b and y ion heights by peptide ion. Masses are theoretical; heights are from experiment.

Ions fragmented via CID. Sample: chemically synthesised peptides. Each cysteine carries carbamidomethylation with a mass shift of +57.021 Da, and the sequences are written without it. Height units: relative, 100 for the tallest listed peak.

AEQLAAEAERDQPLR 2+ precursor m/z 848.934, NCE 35
288.203	1	y2
329.146	3	b3
385.256	9	y3
442.230	3	b4
457.246	1	y7++
492.765	7	y8++
513.267	47	b5
513.314	47	y4
535.267	1	b10++
557.286	2	y9++
584.304	3	b6
628.323	10	y11++
628.341	10	y5
684.865	5	y12++
705.336	1	b13++
713.346	3	b7
748.894	33	y13++
784.384	14	b8
784.442	14	y6
813.416	5	y14++
913.426	3	b9
913.485	3	y7
984.522	10	y8
1069.527	4	b10
1113.565	4	y9
1184.554	100	b11
1184.602	100	y10
1255.639	2	y11
1312.613	12	b12
1368.723	1	y12
1409.666	1	b13
1496.782	1	y13
1522.750	9	b14

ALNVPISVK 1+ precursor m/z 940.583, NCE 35
299.171	4	b3
333.213	7	y3
398.240	7	b4
446.297	1	y4
495.293	3	b5
543.350	100	y5
608.377	5	b6
642.419	9	y6
695.409	9	b7
756.461	10	y7
794.477	18	b8
869.545	1	y8

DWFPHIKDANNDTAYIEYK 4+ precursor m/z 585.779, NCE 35
276.655	4	y4++
302.114	22	b2
310.176	8	y2
342.150	3	b5++
347.171	1	b8+++
358.187	22	y5++
370.850	2	b9+++
393.705	9	y6++
439.219	12	y3
444.229	9	y7++
449.182	6	b3
485.221	42	b12+++
515.579	5	y13+++
518.904	100	b13+++
520.253	4	b8++
546.235	5	b4
552.303	33	y4
553.274	23	y14+++
558.764	14	y9++
596.937	3	b15+++
598.960	4	y15+++
612.793	2	b10++
615.786	1	y10++
631.311	6	y16+++
634.632	11	b16+++
651.304	1	y11++
669.815	4	b11++
677.646	5	b17+++
680.334	24	y17+++
708.818	7	y12++
715.366	50	y5
727.328	24	b12++
742.360	2	y18+++
777.852	27	b13++
786.403	38	y6
796.378	8	b6
813.371	45	b14++
829.407	3	y14++
887.451	15	y7
894.902	5	b15++
924.473	1	b7
946.463	1	y16++
951.444	4	b16++
1002.478	1	y8
1015.966	2	b17++
1019.997	1	y17++
1039.500	1	b8
1224.580	1	b10

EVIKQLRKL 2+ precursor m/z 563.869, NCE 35
229.118	15	b2
260.197	7	y2
299.682	1	b5++
329.224	1	y5++
342.202	4	b3
356.224	1	b6++
393.271	29	y6++
416.298	14	y3
434.274	9	b7++
449.813	45	y7++
470.297	3	b4
498.322	100	b8++
499.348	16	y8++
529.382	34	y4
598.356	6	b5
657.441	60	y5
711.440	3	b6
785.536	41	y6
867.541	12	b7
898.620	14	y7
995.636	1	b8
997.688	1	y8

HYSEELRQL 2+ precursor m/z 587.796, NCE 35
259.106	1	b4++
260.160	1	y2
265.176	1	y4++
301.130	57	b2
323.627	1	b5++
380.169	1	b6++
388.162	2	b3
394.219	1	y6++
416.262	5	y3
458.220	6	b7++
517.204	3	b4
519.267	1	y8++
522.249	11	b8++
529.346	19	y4
646.247	11	b5
658.388	9	y5
759.331	3	b6
787.431	13	y6
874.463	100	y7
915.432	4	b7
1037.526	32	y8
1043.490	1	b8

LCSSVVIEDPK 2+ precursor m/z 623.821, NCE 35
244.166	31	y2
274.122	26	b2
301.163	1	y5++
359.193	14	y3
361.154	8	b3
400.232	1	y7++
448.186	4	b4
487.264	1	y9++
488.235	21	y4
547.254	16	b5
567.279	9	y10++
601.319	58	y5
646.323	10	b6
700.388	47	y6
759.407	10	b7
799.456	11	y7
886.488	19	y8
888.450	9	b8
973.520	100	y9
1003.477	33	b9
1100.529	6	b10
1133.551	2	y10

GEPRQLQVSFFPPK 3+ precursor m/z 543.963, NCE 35
171.113	1	y3++
187.071	6	b2
244.166	3	y2
284.124	1	b3
318.181	2	y5++
341.188	9	b6++
341.218	9	y3
361.697	4	y6++
405.217	17	b7++
411.231	8	y7++
454.751	22	b8++
475.261	4	y8++
488.287	7	y4
498.267	10	b9++
531.803	16	y9++
568.284	2	b5
571.801	2	b10++
595.832	1	y10++
635.355	9	y5
645.336	10	b11++
681.368	4	b6
693.862	16	b12++
722.387	100	y6
722.409	100	y12++
742.388	3	b13++
786.930	8	y13++
809.426	3	b7
821.456	13	y7
908.495	1	b8
949.514	2	y8
995.527	1	b9
1062.598	1	y9
1142.595	1	b10

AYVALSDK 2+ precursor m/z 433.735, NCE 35
147.113	1	y1
235.108	45	b2
262.140	2	y2
316.684	3	y6++
334.176	24	b3
349.172	10	y3
398.216	1	y7++
405.213	8	b4
462.256	11	y4
518.297	8	b5
533.293	49	y5
605.329	2	b6
632.361	100	y6
720.356	1	b7
795.425	1	y7